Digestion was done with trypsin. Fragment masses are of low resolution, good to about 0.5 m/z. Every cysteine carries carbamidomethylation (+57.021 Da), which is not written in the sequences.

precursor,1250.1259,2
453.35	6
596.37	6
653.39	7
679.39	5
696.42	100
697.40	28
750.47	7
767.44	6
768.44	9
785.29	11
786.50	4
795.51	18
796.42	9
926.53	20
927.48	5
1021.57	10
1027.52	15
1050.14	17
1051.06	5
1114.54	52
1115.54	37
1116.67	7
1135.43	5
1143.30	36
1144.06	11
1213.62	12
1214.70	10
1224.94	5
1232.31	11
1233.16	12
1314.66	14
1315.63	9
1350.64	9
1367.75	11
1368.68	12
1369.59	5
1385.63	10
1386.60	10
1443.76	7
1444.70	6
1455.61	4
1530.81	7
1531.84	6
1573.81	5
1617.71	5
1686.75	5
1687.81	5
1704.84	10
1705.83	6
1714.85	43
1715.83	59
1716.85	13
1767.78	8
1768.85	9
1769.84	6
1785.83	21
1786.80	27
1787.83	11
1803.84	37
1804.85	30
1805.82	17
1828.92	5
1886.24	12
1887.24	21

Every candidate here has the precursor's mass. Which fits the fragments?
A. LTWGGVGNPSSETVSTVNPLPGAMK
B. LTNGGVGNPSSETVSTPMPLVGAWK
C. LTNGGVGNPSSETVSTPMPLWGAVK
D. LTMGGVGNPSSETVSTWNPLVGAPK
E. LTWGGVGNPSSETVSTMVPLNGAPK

E.

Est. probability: 99%
Peaks accounted for:
696.42 y7+
1114.54 y11+
1714.85 y17+
1115.54 y11+ isotope
1803.84 b18+
1143.30 y23++
1804.85 b18+ isotope
697.40 y7+ isotope
1786.80 b18-NH3+
1785.83 b18-H2O+
926.53 y9+
795.51 y8+
1050.14 y22++
1027.52 y10+
1314.66 y13+
1213.62 y12+
1368.68 b14-NH3+
1787.83 b18-NH3+ isotope
785.29 b8+
1367.75 b14-H2O+
1021.57 y21++
1386.60 b14+ isotope
1704.84 b17+
1385.63 b14+
1214.70 y12+ isotope
768.44 b8-NH3+
1315.63 y13+ isotope
796.42 y8+ isotope
1443.76 y14+
653.39 b7-H2O+
1530.81 y15+
1705.83 b17+ isotope
767.44 b8-H2O+
596.37 b6-H2O+
1531.84 y15+ isotope
927.48 y9+ isotope
679.39 y7-NH3+
1828.92 y18+
1617.71 y16+
1573.81 b16+
1369.59 b14-NH3+ isotope
1686.75 b17-H2O+
1455.61 b15-NH3+